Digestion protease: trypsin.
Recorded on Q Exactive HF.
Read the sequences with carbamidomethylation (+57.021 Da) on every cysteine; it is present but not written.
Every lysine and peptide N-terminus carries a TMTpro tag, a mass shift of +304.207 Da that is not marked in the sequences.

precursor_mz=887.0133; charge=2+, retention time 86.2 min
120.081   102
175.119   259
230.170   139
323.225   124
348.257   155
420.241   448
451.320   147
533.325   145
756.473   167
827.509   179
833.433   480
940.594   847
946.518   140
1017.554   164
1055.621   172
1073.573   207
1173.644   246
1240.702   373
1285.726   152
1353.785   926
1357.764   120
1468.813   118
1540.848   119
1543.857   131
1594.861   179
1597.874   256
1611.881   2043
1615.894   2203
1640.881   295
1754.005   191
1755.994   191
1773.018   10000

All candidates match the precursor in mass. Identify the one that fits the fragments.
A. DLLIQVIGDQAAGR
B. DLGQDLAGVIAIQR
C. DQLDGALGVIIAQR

Candidate B, DLGQDLAGVIAIQR. b and y ions matched to peaks: 5 for A, 14 for B and 8 for C.

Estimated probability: 99%
Assignments: 175.119 y1, 756.473 y7, 827.509 y8, 940.594 y9, 1055.621 y10, 1240.702 y12, 1353.785 y13, 420.241 b1, 533.325 b2, 833.433 b5, 946.518 b6, 1017.554 b7, 1173.644 b9, 1357.764 b11, 1773.018 prec